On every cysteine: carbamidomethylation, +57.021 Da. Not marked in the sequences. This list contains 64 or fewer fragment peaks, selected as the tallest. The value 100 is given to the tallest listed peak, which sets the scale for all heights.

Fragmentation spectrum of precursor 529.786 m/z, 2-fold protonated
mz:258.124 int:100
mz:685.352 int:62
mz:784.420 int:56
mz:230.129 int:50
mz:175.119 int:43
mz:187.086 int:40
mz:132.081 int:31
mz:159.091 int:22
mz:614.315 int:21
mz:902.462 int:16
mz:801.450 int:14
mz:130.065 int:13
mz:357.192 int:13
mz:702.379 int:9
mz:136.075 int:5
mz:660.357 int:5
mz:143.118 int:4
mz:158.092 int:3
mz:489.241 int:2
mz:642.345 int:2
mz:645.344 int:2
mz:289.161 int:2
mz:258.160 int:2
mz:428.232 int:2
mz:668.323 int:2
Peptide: AWVAWRNR, near certain, 99%
Explained intensity: 76%
Cleavages seen: 6 of 7
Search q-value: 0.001
Neutral mass: 1057.557 Da
Stretches of unproven order: A1-W2
Annotated peaks:
158.092	y1-NH3
159.091	immonium W
175.119	y1
230.129	a2
258.124	b2
289.161	y2
357.192	b3
428.232	b4
614.315	b5
685.352	y5-NH3
702.379	y5
784.420	y6-NH3
801.450	y6

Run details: Biological source: Homo sapiens. Sample details: material: archaeological dental calculus. The enzyme used for digestion was trypsin. Spectra were acquired on Q Exactive.